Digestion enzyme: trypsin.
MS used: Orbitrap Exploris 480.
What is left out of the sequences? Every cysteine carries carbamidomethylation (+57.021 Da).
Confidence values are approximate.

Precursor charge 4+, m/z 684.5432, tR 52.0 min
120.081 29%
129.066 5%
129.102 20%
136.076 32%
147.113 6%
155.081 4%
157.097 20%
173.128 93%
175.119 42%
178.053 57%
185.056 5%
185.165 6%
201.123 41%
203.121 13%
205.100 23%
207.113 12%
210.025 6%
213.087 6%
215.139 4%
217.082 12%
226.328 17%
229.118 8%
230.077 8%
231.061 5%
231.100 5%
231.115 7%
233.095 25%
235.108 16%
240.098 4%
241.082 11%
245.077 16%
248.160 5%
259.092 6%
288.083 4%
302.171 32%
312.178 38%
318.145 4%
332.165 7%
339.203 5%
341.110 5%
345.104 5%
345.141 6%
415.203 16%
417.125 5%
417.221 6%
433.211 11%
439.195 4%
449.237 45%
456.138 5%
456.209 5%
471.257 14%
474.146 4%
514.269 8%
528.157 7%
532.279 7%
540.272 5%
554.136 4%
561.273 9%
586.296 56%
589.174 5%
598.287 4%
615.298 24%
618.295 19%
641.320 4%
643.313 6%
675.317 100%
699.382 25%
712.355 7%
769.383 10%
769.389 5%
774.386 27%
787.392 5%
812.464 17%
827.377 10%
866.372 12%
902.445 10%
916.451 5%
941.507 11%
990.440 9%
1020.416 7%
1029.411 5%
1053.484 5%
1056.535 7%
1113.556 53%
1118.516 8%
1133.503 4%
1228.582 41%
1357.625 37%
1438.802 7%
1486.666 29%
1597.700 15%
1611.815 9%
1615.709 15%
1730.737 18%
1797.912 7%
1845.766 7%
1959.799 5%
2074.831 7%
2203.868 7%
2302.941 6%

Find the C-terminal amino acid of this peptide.
R (arginine).

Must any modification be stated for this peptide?
No.

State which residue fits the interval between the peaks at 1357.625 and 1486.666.
With a residue mass of 129.043, glutamate (E) matches the gap of 129.041.

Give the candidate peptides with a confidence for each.
SLTMVEDNDDEEEDGDELLHHHR - 0.99

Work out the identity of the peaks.
175.12 y1 | 312.18 y2 | 449.24 y3 | 586.30 y4 | 699.38 y5 | 812.46 y6 | 941.51 y7 | 471.26 y7++ | 1056.54 y8 | 1113.56 y9 | 1228.58 y10 | 1357.63 y11 | 1486.67 y12 | 1615.71 y13 | 1730.74 y14 | 1845.77 y15 | 1959.80 y16 | 2074.83 y17 | 2203.87 y18 | 2302.94 y19 | 201.12 b2 | 302.17 b3 | 433.21 b4 | 532.28 b5 | 1597.70 y13-H2O | 1029.41 y17-NH3++ | 415.20 b4-H2O | 514.27 b5-H2O | 643.31 b6-H2O | 173.13 a2 | 203.12 internal-MV-CO | 205.10 internal-TM-CO | 215.14 internal-LT | 217.08 internal-ED-CO | 229.12 internal-VE | 230.08 internal-DN | 231.06 internal-DD | 231.12 internal-MV | 233.10 internal-TM | 241.08 internal-EE-H2O | 245.08 internal-ED | 259.09 internal-EE | 288.08 internal-DGD | 332.17 internal-TMV | 345.10 internal-DND | 417.13 internal-EDGD | 474.15 internal-EDND

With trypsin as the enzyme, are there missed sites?
It has none.

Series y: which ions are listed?
y1, y2, y3, y4, y5, y6, y7, y8, y9, y10, y11, y12, y13, y14, y15, y16, y17, y18 and y19.

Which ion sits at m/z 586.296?
m/z 586.296 is y4: the last 4 residues (HHHR), charge 1+.